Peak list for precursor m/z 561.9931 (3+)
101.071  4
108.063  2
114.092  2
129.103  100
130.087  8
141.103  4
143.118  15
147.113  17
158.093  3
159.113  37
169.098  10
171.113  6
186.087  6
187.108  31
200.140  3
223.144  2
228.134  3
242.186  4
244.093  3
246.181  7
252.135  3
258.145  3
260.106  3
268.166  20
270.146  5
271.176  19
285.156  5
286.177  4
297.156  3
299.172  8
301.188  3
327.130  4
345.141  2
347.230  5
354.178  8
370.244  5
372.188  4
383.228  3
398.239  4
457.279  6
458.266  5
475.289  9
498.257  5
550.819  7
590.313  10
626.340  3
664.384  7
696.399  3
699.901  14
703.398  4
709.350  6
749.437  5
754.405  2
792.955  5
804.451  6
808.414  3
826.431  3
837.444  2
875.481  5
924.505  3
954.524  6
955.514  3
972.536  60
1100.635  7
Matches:
1. VSVAGGIKPATIDQTVK (99%)
Elemental formula: C74H130N20O24
Calculated mass: 1682.9567 Da
Bonds covered: 14 of 16
Precursor neutral mass: 1682.957 Da
Residues whose order the peaks leave open: G5-I7
Explained peaks: [(147.113, "y1"), (246.181, "y2"), (347.230, "y3"), (475.289, "y4"), (590.313, "y5"), (703.398, "y6"), (804.451, "y7"), (875.481, "y8"), (972.536, "y9"), (1100.635, "y10"), (550.819, "y10(2+)"), (664.384, "y13(2+)"), (699.901, "y14(2+)"), (749.437, "y15(2+)"), (792.955, "y16(2+)"), (187.108, "b2"), (286.177, "b3"), (129.103, "y1-H2O"), (130.087, "y1-NH3"), (457.279, "y4-H2O"), (458.266, "y4-NH3"), (954.524, "y9-H2O"), (955.514, "y9-NH3"), (169.098, "b2-H2O"), (268.166, "b3-H2O"), (159.113, "a2"), (143.118, "internal VA-CO"), (171.113, "internal VA"), (186.087, "internal AGG"), (228.134, "internal VAG"), (242.186, "internal IK"), (244.093, "internal DQ"), (252.135, "internal PAT-H2O"), (258.145, "internal SVA"), (270.146, "internal PAT"), (285.156, "internal VAGG"), (299.172, "internal AGGI"), (327.130, "internal DQT-H2O"), (345.141, "internal DQT"), (383.228, "internal PATI"), (398.239, "internal KPAT"), (498.257, "internal PATID"), (101.071, "imm. Q")]

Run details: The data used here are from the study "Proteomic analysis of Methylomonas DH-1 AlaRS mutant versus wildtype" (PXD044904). Species sampled: Methylomonas sp. Conditions of this sample: strain: DH-1; material: cells; medium: nitrate mineral salts medium with 20% methane. For digestion, trypsin was used. Run on Q Exactive Plus, fragmented with HCD.